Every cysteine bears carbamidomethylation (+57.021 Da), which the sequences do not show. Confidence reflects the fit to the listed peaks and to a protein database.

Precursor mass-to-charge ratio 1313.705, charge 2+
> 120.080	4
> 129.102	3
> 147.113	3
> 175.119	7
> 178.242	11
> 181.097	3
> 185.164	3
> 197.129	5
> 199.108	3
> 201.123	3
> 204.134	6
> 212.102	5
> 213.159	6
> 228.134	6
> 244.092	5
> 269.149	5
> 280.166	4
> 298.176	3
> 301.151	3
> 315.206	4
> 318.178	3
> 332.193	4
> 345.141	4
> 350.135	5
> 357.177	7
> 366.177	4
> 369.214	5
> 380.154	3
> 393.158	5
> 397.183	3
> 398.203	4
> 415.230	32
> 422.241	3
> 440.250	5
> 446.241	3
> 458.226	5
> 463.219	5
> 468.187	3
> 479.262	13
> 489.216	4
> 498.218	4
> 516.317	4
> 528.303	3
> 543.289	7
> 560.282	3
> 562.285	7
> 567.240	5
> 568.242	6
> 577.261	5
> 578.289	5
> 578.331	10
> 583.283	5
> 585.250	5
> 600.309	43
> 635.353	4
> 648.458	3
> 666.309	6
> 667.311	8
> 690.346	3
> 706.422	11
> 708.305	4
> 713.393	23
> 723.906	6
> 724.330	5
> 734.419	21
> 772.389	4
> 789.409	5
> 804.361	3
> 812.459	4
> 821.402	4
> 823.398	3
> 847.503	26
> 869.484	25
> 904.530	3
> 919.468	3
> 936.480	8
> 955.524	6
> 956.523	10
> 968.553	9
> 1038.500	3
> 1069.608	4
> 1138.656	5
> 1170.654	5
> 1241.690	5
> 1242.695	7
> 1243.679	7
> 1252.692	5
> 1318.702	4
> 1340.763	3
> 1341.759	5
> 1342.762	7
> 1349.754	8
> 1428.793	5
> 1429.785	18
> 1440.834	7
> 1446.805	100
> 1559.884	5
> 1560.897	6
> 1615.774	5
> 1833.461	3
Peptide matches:
1. VLFSDLNFMLPPNGIVGVIGPNGAGK: confident, 99%
PTMs: none | Cleavages seen: 18 of 25 | Species: Prevotella intermedia | Measured neutral mass: 2625.395 Da | Order taken from the database: V1-L2, F3-D5, L6-N7, G14-I15, P21-N22, G23-A24
Marked peaks: 147.113: y1 | 204.134: y2 | 332.193: y4 | 543.289: y6 | 600.309: y7 | 713.393: y8 | 812.459: y9 | 869.484: y10 | 968.553: y11 | 1138.656: y13 | 1252.692: y14 | 1349.754: y15 | 1446.805: y16 | 723.906: y16(2+) | 1559.884: y17 | 213.159: b2 | 562.285: b5 | 789.409: b7 | 936.480: b8 | 129.102: y1-H2O | 583.283: y7-NH3 | 1429.785: y16-NH3 | 772.389: b7-NH3 | 185.164: a2 | 212.102: internal PN | 228.134: internal LN | 350.135: internal FSD | 366.177: internal PPNG | 393.158: internal NFM | 397.183: internal PNGAG | 422.241: internal LPPN | 463.219: internal LFSD | 479.262: internal PPNGI | 578.331: internal PPNGIV | 120.080: F immonium | 1560.897: y17 13C
Probably mixed in: LDQTPTVAAIAAFQDYLDLYPNGK [z=2] - 318.178: y3 | 357.177: b3 | 415.230: y4 | 458.226: b4 | 578.289: y5

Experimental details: Sample: Prevotella intermedia ATCC 25611 = DSM 20706. Experimental condition: strain: ATCC 25611; medium: brain-heart infusion and tryptic soy broth with hemin, vitamin K and cysteine; time: 24 h growth. Protein digestion was performed with trypsin. Note that the instrument was Orbitrap Fusion Lumos.